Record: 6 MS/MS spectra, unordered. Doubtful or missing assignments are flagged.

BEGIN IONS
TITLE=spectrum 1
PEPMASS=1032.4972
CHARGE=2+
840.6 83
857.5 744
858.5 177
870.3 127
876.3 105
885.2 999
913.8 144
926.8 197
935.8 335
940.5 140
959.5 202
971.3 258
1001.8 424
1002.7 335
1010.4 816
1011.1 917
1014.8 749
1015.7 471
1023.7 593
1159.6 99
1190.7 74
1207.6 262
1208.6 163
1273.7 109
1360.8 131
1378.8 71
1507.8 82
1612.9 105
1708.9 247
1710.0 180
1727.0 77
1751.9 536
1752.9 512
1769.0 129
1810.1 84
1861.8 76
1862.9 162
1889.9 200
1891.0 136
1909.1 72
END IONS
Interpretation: (+57.02)-HTPFFSNYRPQFYFR
Estimated confidence: less likely, 25%
Alternative assignments: H(+57.02)TPFFSNYRPQFYFR - less likely, 10%
Localization is not certain.
Annotation for the first candidate: 857.5 = y6; 858.5 = y6 isotope; 870.3 = b7-H2O; 885.2 = y13++; 935.8 = y14++; 1023.7 = p-H2O++; 1159.6 = y8-NH3; 1190.7 = b9-NH3; 1207.6 = b9; 1208.6 = b9 isotope; 1273.7 = y9-NH3; 1360.8 = y10-NH3; 1507.8 = y11-NH3; 1769.0 = y13; 1861.8 = a14; 1889.9 = b14; 1891.0 = b14 isotope

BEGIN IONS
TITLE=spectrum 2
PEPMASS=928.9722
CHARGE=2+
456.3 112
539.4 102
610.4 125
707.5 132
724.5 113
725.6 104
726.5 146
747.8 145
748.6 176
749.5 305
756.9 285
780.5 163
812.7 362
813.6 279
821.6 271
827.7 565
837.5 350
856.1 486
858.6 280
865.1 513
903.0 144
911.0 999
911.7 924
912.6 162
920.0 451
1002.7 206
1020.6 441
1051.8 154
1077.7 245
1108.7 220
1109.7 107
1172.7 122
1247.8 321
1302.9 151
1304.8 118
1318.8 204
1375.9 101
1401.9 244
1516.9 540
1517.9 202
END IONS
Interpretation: SKEH(+57.02)ANIGTIGHVDHGK
Estimated confidence: more likely than not, 70%
Alternative assignments: none
Annotation: 456.3 = y4; 539.4 = b4; 610.4 = b5; 707.5 = b6-NH3; 724.5 = b6; 749.5 = y7; 756.9 = y14++; 812.7 = y15-H2O++; 821.6 = y15++; 827.7 = b15++; 837.5 = b7; 856.1 = b16++; 920.0 = p-H2O++; 1002.7 = y10-H2O; 1020.6 = y10; 1108.7 = b10; 1109.7 = b10 isotope; 1247.8 = y12; 1302.9 = b12; 1318.8 = y13; 1401.9 = b13; 1516.9 = b14; 1517.9 = b14 isotope

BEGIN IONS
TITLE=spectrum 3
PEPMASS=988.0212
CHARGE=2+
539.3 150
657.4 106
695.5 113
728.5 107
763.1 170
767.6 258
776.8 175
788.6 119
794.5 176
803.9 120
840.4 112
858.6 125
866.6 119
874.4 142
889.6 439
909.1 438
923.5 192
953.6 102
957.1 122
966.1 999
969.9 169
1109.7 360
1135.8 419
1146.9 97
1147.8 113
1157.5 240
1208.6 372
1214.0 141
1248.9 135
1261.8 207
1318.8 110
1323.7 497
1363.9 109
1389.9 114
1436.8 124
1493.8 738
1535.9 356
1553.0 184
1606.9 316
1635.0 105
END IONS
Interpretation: (+57.02)-TPILGLDVWEHAYYLK
Estimated confidence: highly likely, 85%
Alternative assignments: none
Modified residues: carbamidomethylation on the N-terminus | Monoisotopic mass: 1974.0251 Da | Precursor error: +1.4 ppm | Matched intensity: 50% | Species: Staphylococcus aureus | Residues the ladder does not order: P2-I3, L15-K16
Annotation: 539.3 = b5; 657.4 = y5; 695.5 = b12++; 767.6 = b7; 794.5 = y6; 803.9 = y13++; 858.6 = b14++; 866.6 = b8; 909.1 = y15++; 923.5 = y7; 1109.7 = y8; 1208.6 = y9; 1318.8 = b11; 1323.7 = y10; 1389.9 = b12; 1436.8 = y11; 1493.8 = y12; 1553.0 = b13; 1606.9 = y13

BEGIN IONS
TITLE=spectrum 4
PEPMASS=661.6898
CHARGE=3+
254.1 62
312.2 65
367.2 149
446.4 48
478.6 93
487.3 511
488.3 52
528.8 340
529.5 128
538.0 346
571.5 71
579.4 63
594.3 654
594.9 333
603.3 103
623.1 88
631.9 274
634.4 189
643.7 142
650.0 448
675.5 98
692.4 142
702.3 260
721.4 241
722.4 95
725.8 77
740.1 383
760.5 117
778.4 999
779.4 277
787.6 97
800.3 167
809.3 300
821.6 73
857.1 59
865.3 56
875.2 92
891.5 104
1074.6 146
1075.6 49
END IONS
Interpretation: (+26.02)-LNLPDLPTTTIGSFPQSR
Estimated confidence: highly likely, 85%
Alternative assignments: none
Modified residues: an acetaldehyde adduct on the N-terminus | Monoisotopic mass: 1982.0473 Da | Precursor error: +0.1 ppm | Matched intensity: 68% | Species: Staphylococcus aureus | Residues the ladder does not order: L1-N2, P7-T10, P15-R18
Annotation: 254.1 = b2; 367.2 = b3; 487.3 = y4; 488.3 = y4 isotope; 538.0 = b10-H2O++; 579.4 = b5; 594.3 = b11-H2O++; 603.3 = b11++; 623.1 = b12-H2O++; 631.9 = b12++; 634.4 = y5; 675.5 = b13++; 692.4 = b6; 721.4 = y6; 722.4 = y6 isotope; 740.1 = b14-H2O++; 760.5 = y14++; 778.4 = y7; 779.4 = y7 isotope; 809.3 = y15++; 865.3 = y16++; 891.5 = y8; 1074.6 = b10-H2O

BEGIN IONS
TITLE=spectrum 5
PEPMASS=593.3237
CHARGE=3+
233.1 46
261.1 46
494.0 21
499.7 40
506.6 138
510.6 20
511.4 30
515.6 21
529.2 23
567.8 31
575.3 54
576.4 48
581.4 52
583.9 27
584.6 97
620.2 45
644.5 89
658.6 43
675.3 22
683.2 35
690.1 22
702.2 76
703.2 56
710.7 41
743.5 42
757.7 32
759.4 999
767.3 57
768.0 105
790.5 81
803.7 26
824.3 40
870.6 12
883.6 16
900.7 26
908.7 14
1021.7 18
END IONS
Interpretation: FLPDK(+8.01)AIDLIDEASSK(+8.01)
Estimated confidence: highly likely, 90%
Alternative assignments: none
Modified residues: a heavy SILAC label on K5 and a heavy SILAC label on K16 | Monoisotopic mass: 1776.9480 Da | Precursor error: +0.7 ppm | Matched intensity: 49% | Species: Staphylococcus aureus | Residues the ladder does not order: F1-L2, P3-D8, D11-E12, A13-K16
Annotation: 261.1 = b2; 644.5 = y6; 690.1 = b12++; 757.7 = y7; 759.4 = y14++; 803.7 = b15-H2O++; 870.6 = y8; 908.7 = b8; 1021.7 = b9

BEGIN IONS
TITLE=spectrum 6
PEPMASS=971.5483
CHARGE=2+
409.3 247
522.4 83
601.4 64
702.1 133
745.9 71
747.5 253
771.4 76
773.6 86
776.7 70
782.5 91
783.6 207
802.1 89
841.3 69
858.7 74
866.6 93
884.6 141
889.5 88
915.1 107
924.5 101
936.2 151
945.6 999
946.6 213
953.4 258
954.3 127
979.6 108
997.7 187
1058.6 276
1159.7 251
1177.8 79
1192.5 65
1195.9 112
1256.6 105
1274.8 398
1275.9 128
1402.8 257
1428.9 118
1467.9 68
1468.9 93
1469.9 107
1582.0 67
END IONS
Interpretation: (+26.02)-ISLSIKDTLPTPFENIK
Estimated confidence: about even, 55%
Alternative assignments: none
Annotation: 409.3 = b4-H2O; 522.4 = b5-H2O; 702.1 = y12++; 747.5 = y6; 783.6 = b7; 802.1 = y14++; 858.7 = y15++; 866.6 = b8-H2O; 884.6 = b8; 945.6 = y8; 946.6 = y8 isotope; 979.6 = b9-H2O; 997.7 = b9; 1058.6 = y9; 1159.7 = y10; 1177.8 = b11-H2O; 1195.9 = b11; 1274.8 = y11; 1275.9 = y11 isotope; 1402.8 = y12

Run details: In terms of species, the sample is from Staphylococcus aureus subsp. aureus str. Newman. Proteins were cut into peptides with trypsin. Fragments were measured at unit resolution, so match them within 0.5 m/z.